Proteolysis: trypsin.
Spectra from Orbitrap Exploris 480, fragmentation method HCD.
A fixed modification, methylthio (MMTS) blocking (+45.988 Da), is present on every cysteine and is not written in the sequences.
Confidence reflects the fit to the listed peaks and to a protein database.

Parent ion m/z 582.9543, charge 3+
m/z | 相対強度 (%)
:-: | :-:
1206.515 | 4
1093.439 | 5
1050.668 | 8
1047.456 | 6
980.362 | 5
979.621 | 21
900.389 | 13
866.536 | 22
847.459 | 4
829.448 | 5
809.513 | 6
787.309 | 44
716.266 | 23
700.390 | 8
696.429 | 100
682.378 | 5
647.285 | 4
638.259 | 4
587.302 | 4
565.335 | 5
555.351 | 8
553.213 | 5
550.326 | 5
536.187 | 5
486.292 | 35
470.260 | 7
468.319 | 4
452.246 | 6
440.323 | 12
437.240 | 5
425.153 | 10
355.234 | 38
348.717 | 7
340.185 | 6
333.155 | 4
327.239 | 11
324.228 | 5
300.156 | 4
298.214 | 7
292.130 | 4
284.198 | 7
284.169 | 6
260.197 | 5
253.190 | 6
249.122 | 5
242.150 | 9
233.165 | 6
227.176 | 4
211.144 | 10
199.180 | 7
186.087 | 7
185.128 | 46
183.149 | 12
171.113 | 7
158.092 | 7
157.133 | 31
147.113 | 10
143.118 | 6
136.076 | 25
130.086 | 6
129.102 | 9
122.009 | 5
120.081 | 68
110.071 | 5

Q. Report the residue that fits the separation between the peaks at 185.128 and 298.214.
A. The spacing comes out at 113.086. That corresponds to leucine or isoleucine (L/I), residue mass 113.084.

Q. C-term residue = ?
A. Residue: lysine (K).

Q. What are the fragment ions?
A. Imm-F at 120.081 | y1-H2O at 129.102 | y1-NH3 at 130.086 | Imm-Y at 136.076 | y1 at 147.113 | a2 at 157.133 | b2 at 185.128 | internal YQ at 292.130 | b3 at 298.214 | y3 at 425.153 | y4-NH3 at 536.187 | y4 at 553.213 | b7-H2O at 682.378 | b7 at 700.390 | y5 at 716.266 | y6 at 787.309 | b8-H2O at 829.448 | b8 at 847.459 | y7 at 900.389 | y8 at 1047.456

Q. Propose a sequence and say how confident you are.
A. {"LALTTAEFLAYQCEK": "99%"}
Likely co-fragmented peptide: IALGIPLPEIK [z=2] - y2 at 260.197 | b4 at 355.234 | b5 at 468.319 | y4 at 486.292 | y6 at 696.429 | y7 at 809.513 | y8 at 866.536 | y9 at 979.621